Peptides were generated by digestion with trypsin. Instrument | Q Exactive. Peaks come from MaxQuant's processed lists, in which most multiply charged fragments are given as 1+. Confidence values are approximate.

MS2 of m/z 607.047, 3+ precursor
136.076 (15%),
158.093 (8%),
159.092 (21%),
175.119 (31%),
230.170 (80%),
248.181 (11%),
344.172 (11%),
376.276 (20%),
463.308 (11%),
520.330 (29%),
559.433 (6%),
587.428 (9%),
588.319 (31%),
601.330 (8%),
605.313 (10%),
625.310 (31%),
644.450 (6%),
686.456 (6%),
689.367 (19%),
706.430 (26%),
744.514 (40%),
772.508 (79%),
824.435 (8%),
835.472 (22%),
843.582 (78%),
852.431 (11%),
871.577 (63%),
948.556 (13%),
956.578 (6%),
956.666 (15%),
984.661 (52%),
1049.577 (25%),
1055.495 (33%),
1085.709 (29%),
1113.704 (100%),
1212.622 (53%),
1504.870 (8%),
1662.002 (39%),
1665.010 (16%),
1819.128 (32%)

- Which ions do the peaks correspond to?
  376.276  y1
463.308  y2
520.330  y3
706.430  y5
835.472  y6
948.556  y7
587.428  b1
644.450  b2
772.508  b3
871.577  b4
984.661  b5
1113.704  b6
559.433  a1
744.514  a3
843.582  a4
956.666  a5
1085.709  a6
1819.128  precursor
230.170  whole tag

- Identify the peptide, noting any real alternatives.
  [TMT6plex]-K[TMT6plex]GQVLEVSGSK[TMT6plex]
Conf.: 99%

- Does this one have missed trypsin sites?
  The chain stayed uncut after K1, which makes 1.